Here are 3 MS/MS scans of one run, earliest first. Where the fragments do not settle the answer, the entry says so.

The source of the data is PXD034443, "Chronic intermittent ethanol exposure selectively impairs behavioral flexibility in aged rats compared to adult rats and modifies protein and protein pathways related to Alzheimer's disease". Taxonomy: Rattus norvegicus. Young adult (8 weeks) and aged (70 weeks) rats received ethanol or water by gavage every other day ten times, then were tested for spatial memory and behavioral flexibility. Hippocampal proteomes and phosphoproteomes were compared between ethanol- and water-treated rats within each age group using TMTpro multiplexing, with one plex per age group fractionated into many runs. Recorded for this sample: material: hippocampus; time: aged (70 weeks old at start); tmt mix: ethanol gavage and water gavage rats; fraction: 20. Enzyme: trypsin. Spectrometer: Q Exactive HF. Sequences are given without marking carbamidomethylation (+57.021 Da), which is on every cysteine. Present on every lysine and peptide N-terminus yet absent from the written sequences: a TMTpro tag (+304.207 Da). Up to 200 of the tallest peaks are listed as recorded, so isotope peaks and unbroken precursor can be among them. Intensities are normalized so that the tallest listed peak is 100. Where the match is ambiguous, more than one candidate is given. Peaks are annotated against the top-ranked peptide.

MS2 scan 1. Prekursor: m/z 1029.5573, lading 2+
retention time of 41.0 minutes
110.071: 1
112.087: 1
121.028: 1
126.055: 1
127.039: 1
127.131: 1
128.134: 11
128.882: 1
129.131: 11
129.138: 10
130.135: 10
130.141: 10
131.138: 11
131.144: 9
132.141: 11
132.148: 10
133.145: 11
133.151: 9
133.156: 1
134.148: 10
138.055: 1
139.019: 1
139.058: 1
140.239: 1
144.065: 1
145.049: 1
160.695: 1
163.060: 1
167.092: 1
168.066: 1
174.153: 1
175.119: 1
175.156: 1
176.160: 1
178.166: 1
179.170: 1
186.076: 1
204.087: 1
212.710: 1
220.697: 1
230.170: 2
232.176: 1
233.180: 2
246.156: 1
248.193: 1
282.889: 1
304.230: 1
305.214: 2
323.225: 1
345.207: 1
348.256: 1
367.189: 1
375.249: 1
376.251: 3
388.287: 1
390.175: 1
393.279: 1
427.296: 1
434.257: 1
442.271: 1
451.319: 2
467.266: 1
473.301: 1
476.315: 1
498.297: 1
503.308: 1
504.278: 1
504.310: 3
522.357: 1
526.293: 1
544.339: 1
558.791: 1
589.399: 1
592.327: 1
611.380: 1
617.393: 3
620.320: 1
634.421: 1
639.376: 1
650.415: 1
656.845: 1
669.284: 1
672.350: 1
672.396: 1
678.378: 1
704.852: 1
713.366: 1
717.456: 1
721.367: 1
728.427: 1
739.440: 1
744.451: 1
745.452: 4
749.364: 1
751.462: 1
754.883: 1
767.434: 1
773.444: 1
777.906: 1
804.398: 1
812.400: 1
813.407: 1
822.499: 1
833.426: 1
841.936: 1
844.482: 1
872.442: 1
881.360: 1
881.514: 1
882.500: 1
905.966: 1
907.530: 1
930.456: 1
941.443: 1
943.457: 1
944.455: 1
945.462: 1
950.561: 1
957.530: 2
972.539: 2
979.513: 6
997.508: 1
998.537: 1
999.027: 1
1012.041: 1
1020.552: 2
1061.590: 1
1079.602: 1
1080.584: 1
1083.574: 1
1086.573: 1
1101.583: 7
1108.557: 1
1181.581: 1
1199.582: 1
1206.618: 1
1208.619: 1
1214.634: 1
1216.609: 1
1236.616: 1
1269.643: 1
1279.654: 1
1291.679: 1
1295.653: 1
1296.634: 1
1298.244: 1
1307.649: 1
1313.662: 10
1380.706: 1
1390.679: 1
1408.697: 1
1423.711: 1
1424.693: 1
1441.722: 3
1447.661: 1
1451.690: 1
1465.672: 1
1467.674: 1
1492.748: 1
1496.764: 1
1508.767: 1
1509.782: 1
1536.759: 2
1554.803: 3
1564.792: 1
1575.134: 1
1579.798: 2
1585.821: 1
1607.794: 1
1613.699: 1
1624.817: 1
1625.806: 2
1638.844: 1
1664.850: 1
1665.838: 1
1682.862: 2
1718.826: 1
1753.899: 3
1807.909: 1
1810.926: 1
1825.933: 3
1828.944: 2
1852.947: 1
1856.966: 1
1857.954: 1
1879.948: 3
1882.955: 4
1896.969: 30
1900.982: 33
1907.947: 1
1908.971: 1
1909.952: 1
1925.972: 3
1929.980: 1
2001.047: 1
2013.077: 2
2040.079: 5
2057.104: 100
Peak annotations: 451.319: y1, 522.357: y2, 650.415: y3, 751.462: y4, 822.499: y5, 950.561: y6, 1101.583: y7, 1216.609: y8, 1313.662: y9, 1441.722: y10, 721.367: y10^2, 1554.803: y11, 777.906: y11^2, 1682.862: y12, 841.936: y12^2, 376.251: b1, 504.310: b2, 617.393: b3, 745.452: b4, 957.530: b6, 1108.557: b7, 1236.616: b8, 1307.649: b9, 1408.697: b10, 1536.759: b11, 1607.794: b12, 467.266: y6-NH3^2, 1083.574: y7-H2O, 1199.582: y8-NH3, 1295.653: y9-H2O, 1296.634: y9-NH3, 1423.711: y10-H2O, 1424.693: y10-NH3, 1664.850: y12-H2O, 1665.838: y12-NH3, 833.426: y12-NH3^2, 728.427: b4-NH3, 1390.679: b10-H2O, 348.256: a1, 476.315: a2, 589.399: a3, 717.456: a4, 1208.619: a8, 1279.654: a9, 1380.706: a10, 1508.767: a11, 1579.798: a12, 1020.552: precursor-H2O^2, 305.214: whole tag, 127.131: tag reporter, 128.134: tag reporter, 129.131: tag reporter, 129.138: tag reporter, 130.135: tag reporter, 130.141: tag reporter, 131.138: tag reporter, 131.144: tag reporter, 132.141: tag reporter, 132.148: tag reporter, 133.145: tag reporter, 133.151: tag reporter, 133.156: tag reporter, 134.148: tag reporter, 1509.782: a11+i
Best match: AQIQPDEQATQAK plus a sodium ion in place of a proton (+21.982 Da), site not determined [90%]

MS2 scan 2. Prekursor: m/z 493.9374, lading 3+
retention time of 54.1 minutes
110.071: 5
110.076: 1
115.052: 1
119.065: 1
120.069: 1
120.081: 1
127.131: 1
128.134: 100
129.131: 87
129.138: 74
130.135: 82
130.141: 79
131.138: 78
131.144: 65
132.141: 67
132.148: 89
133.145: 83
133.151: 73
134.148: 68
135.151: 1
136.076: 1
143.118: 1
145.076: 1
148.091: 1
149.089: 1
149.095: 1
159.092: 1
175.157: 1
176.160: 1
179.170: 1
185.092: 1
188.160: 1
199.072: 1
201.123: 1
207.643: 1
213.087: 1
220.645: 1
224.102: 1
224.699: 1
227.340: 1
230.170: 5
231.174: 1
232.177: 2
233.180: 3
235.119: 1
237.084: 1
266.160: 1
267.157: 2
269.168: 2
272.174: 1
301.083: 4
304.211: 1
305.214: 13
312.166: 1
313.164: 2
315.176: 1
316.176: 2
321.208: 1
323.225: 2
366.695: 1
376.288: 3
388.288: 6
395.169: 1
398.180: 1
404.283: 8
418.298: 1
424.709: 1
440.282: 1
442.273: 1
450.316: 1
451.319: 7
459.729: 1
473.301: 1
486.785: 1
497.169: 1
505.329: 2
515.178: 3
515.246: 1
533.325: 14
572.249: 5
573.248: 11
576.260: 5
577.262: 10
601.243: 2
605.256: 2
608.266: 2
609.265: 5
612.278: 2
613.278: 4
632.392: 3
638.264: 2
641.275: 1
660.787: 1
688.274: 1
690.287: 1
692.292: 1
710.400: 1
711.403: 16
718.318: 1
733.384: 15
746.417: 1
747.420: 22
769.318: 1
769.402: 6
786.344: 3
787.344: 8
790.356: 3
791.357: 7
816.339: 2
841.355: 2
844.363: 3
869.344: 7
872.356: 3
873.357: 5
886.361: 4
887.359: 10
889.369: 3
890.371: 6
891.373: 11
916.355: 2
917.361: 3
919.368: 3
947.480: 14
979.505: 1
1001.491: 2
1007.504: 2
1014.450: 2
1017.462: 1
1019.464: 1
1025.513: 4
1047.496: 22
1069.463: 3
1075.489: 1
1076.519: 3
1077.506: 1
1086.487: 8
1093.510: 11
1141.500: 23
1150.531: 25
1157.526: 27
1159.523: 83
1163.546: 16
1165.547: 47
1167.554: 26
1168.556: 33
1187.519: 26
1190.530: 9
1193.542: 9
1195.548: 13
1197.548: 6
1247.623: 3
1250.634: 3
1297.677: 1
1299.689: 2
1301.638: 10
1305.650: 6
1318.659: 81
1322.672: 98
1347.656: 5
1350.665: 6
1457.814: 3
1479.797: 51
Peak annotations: 451.319: y1, 733.384: y3, 424.709: y4^2, 947.480: y5, 1076.519: y6, 404.283: b1, 533.325: b2, 632.392: b3, 747.420: b4, 376.288: a1, 505.329: a2, 1479.797: precursor, 305.214: whole tag, 127.131: tag reporter, 128.134: tag reporter, 129.131: tag reporter, 129.138: tag reporter, 130.135: tag reporter, 130.141: tag reporter, 131.138: tag reporter, 131.144: tag reporter, 132.141: tag reporter, 132.148: tag reporter, 133.145: tag reporter, 133.151: tag reporter, 134.148: tag reporter, 135.151: tag reporter
Best match: VEVDMEK, carrying a sodium ion in place of a proton (+21.982 Da) at an undetermined site [40%]

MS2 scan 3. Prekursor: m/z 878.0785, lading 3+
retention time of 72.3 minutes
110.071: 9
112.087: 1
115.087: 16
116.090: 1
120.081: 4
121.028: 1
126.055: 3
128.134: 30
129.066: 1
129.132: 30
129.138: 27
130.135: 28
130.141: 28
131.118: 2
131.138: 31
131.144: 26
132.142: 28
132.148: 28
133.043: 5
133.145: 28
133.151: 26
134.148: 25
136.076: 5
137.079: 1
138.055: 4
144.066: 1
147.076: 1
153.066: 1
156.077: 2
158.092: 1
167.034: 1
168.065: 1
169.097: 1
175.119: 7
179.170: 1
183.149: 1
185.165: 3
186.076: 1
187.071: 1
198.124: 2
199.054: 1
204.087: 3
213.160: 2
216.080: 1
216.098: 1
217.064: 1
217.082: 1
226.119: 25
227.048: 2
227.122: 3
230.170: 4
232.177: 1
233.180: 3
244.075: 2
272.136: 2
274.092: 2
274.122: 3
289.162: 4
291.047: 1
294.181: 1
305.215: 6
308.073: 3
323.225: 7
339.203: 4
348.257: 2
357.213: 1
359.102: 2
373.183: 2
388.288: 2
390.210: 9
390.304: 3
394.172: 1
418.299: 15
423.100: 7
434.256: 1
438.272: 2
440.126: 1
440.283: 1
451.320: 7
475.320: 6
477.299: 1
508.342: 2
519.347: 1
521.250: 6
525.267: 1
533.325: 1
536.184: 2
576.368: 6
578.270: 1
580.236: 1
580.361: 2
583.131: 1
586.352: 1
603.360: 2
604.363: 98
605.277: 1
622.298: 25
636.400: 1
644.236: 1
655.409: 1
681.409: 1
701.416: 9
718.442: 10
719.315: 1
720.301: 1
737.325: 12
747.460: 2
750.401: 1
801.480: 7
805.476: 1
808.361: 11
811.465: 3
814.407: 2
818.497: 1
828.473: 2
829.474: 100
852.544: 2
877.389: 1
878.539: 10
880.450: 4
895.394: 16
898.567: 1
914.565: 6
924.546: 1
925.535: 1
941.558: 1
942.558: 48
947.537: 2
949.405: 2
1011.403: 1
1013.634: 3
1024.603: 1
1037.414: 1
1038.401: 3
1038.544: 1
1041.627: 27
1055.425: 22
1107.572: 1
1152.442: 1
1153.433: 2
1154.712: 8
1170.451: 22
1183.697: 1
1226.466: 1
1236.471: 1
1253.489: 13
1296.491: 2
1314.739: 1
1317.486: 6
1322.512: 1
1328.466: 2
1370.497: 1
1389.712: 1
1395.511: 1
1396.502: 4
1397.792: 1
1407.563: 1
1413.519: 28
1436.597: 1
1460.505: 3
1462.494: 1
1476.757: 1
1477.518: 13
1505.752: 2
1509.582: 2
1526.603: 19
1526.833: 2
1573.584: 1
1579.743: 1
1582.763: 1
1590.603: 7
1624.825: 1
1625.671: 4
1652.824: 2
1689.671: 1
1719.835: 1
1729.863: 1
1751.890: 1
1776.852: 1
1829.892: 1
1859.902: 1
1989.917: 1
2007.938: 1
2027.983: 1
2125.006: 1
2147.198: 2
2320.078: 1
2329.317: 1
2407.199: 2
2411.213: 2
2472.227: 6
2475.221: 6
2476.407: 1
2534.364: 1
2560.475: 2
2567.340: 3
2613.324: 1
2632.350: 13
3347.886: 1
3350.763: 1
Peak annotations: 175.119: y1, 289.162: y2, 390.210: y3, 521.250: y4, 622.298: y5, 737.325: y6, 808.361: y7, 895.394: y8, 1055.425: y9, 1170.451: y10, 1317.486: y11, 1477.518: y12, 1590.603: y13, 1689.671: y14, 418.299: b1, 475.320: b2, 604.363: b3, 701.416: b4, 829.474: b5, 942.558: b6, 1041.627: b7, 1154.712: b8, 1314.739: b9, 158.092: y1-NH3, 272.136: y2-NH3, 373.183: y3-NH3, 605.277: y5-NH3, 719.315: y6-H2O, 720.301: y6-NH3, 1037.414: y9-H2O, 1038.401: y9-NH3, 1152.442: y10-H2O, 1153.433: y10-NH3, 1253.489: y11-CH4SO, 1413.519: y12-CH4SO, 1526.603: y13-CH4SO, 1573.584: y13-NH3, 1625.671: y14-CH4SO, 586.352: b3-H2O, 811.465: b5-H2O, 924.546: b6-H2O, 925.535: b6-NH3, 1024.603: b7-NH3, 390.304: a1, 576.368: a3, 801.480: a5, 914.565: a6, 1013.634: a7, 185.165: internal LV-CO, 187.071: internal GE, 198.124: internal PQ-CO, 213.160: internal LV, 216.098: internal TN, 217.082: internal DT, 226.119: internal PQ, 274.122: internal IC, 308.073: internal CM(+15.99), 339.203: internal PQL, 423.100: internal CM(+15.99)D, 438.272: internal PQLV, 536.184: internal ICM(+15.99)D, 583.131: internal CM(+15.99)DC, 112.087: imm R-NH3, 133.043: imm C(cam), 305.215: whole tag, 128.134: tag reporter, 129.132: tag reporter, 129.138: tag reporter, 130.135: tag reporter, 130.141: tag reporter, 131.138: tag reporter, 131.144: tag reporter, 132.142: tag reporter, 132.148: tag reporter, 133.145: tag reporter, 133.151: tag reporter, 134.148: tag reporter, 227.122: internal PQ+i
Best match: IGEPQLVICM(+15.99)DCSADTMTNR at M+1 [99%]
Elemental formula: C100[13C]7H180N28[15N]2O38S4